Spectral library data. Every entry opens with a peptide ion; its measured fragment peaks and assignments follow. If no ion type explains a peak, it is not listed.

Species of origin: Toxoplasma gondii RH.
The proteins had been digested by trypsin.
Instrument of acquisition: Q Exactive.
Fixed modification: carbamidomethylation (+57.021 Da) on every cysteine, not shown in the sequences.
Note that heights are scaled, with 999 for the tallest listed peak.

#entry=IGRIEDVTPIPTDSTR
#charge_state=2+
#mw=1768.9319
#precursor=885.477
mz,abundance,label
158.093,52,y1-NH3+
175.119,202,y1+
310.189,52,b3-NH3+
327.214,75,b3+
363.199,999,y3+
460.216,33,y4-H2O+
478.226,144,y4+
569.346,71,b5+
659.299,74,y6-NH3+
676.328,147,y6+
684.369,459,b6+
783.435,41,b7+
876.466,97,p-H2O++
987.515,73,y9+
1066.629,100,a10+
1086.581,279,y10+
1094.623,142,b10+
1201.612,70,y11+
1292.718,37,b12+
1330.653,38,y12+
1407.751,497,b13+
1443.726,45,y13+
Match confidence: 99%

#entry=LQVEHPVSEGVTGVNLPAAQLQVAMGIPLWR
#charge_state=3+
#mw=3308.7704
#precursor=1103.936
mz,abundance,label
228.135,67,int. QV
240.135,109,int. PAA
242.151,126,b2+
271.141,57,int. GVN
341.223,38,b3+
344.172,41,y2-NH3+
361.199,67,y2+
368.193,206,int. PAAQ
372.188,62,int. TGVN
481.279,105,int. PAAQL
554.312,96,y4-NH3+
571.337,999,y4+
579.326,53,a5+
607.322,136,b5+
609.337,114,int. PAAQLQ
658.334,45,b13-H2O++
667.341,40,b13++
684.422,75,y5+
741.444,336,y6+
773.898,48,b15++
803.445,93,b7+
830.445,103,b16++
872.484,286,y7+
943.521,458,y8+
1019.515,86,b9+
1042.590,262,y9+
1076.539,94,b10+
1147.615,44,a11+
1153.633,46,y10-NH3+
1170.651,322,y10+
1175.611,185,b11+
1258.655,49,b12-H2O+
1276.654,59,b12+
1283.734,219,y11+
1333.682,91,b13+
1394.758,38,y12-NH3+
1411.793,126,y12+
1432.752,118,b14+
1482.837,84,y13+
1546.788,150,b15+
1553.856,48,y14+
1631.871,63,a16+
1650.922,539,y15+
1659.876,294,b16+
Match confidence: 99%

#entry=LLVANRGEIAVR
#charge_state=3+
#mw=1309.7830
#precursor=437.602
mz,abundance,label
102.055,84,imm. E
143.118,81,int. VA-CO
158.093,85,y1-NH3+
171.113,74,int. VA
175.119,514,y1+
199.181,716,a2+
227.176,209,b2+
257.162,32,y2-NH3+
345.226,34,y3+
449.248,25,y8-NH3++
457.765,28,y8++
458.310,88,y4+
493.280,252,y9++
534.302,35,y10-NH3++
542.815,999,y10++
587.360,56,y5+
599.357,261,y11++
644.376,132,y6+
783.444,67,y7-NH3+
897.493,26,y8-NH3+
968.526,55,y9-NH3+
Match confidence: 99%